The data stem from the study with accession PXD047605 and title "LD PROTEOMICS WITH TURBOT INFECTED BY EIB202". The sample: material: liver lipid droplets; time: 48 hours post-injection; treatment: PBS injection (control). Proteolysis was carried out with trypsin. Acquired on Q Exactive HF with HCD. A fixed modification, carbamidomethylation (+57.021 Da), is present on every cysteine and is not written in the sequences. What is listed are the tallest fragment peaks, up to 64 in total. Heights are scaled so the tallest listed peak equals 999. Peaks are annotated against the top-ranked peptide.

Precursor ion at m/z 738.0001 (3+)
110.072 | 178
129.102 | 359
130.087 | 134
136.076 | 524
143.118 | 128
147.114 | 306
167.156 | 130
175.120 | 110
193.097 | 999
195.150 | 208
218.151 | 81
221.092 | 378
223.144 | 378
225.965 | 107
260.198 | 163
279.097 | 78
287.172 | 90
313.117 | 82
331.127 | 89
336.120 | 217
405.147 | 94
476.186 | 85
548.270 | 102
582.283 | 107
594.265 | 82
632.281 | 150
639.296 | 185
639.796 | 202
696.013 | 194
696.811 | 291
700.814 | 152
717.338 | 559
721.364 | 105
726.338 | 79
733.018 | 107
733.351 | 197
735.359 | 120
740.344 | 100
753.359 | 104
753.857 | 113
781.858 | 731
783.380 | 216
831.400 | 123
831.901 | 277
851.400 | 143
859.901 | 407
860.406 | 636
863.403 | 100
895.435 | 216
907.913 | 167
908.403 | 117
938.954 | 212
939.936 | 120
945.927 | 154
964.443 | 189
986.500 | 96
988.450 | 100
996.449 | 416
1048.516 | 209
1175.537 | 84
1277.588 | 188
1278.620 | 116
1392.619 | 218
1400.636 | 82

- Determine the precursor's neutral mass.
  2210.978 Da = 3 × (m/z − 1.00728).

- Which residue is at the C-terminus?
  That is lysine (K).

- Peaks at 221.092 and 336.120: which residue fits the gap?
  Gap: 115.028 | Match: aspartate (D) | Residue mass: 115.027

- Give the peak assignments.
  y1-H2O 129.10, y1-NH3 130.09, imm. Y 136.08, y1 147.11, a2 193.10, y2 218.15, b2 221.09, int(YD) 279.10, int(ESN-H2O) 313.12, int(ESN) 331.13, b3 336.12, b4-H2O 405.15, b5-H2O 476.19, y5 548.27, y10²⁺ 582.28, b7-H2O 632.28, y12²⁺ 639.30, y12²⁺ iso1 639.80, y13²⁺ 696.81, y6-NH3 717.34, y14²⁺ 753.36, y14²⁺ iso1 753.86, y15²⁺ 781.86, y16²⁺ 831.40, y17-NH3²⁺ 851.40, y17²⁺ 859.90, y17²⁺ iso1 860.41, y7 863.40, y18²⁺ 895.44, y19²⁺ 938.95, y20²⁺ 996.45, y9 1048.52, y12 1277.59, y13 1392.62

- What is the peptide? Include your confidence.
  GYDSAGVGIDGGN(+0.98)GKEWESNAK
How sure: strong